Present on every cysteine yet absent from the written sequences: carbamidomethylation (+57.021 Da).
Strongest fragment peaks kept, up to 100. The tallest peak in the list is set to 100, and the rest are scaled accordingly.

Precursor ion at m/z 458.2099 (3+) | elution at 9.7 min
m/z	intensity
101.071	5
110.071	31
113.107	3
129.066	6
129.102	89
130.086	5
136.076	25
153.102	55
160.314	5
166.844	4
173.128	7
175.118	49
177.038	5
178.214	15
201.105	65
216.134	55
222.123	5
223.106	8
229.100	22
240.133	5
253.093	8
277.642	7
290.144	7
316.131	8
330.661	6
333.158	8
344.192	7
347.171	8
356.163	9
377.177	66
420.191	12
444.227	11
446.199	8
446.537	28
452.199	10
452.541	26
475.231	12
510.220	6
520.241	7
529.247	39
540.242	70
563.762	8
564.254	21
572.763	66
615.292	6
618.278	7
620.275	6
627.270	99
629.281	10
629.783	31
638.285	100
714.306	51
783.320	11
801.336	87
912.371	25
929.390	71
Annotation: immonium Q 101.07, immonium Y 136.08, y1+ 175.12, a2+ 201.11, SK internal 216.13, b2+ 229.10, b5-H2O++ 277.64, y2+ 290.14, b3+ 316.13, SKQ internal 344.19, MSK internal 347.17, y3+ 377.18, b4+ 444.23, parent-H2O+++ 452.20, MSKQ internal 475.23, y9-H2O++ 520.24, y9++ 529.25, y4+ 540.24, y10-H2O++ 563.76, y10-NH3++ 564.25, y10++ 572.76, y5+ 627.27, y11-H2O++ 629.28, y11++ 638.29, y6+ 714.31, y7-H2O+ 783.32, y7+ 801.34, y8-NH3+ 912.37, y8+ 929.39
Assignment: PMSKQSSSYSDR
Certainty: very strong
Calculated monoisotopic mass: 1371.6089 Da | Error: -0.7 ppm | Share of listed intensity explained: 72% | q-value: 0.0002 | Precursor neutral mass: 1371.608 Da | Termini: one end was not made by the enzyme | Order taken from the database: none

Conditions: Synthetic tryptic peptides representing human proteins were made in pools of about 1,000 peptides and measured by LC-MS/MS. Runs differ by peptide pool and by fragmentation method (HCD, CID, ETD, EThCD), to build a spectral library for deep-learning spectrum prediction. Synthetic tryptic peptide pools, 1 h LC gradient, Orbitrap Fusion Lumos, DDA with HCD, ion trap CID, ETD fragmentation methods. Sample details: run type: standard; material: synthetic tryptic peptide pool. The technique used to fragment the peptides was HCD. The sample consists of synthetic peptides.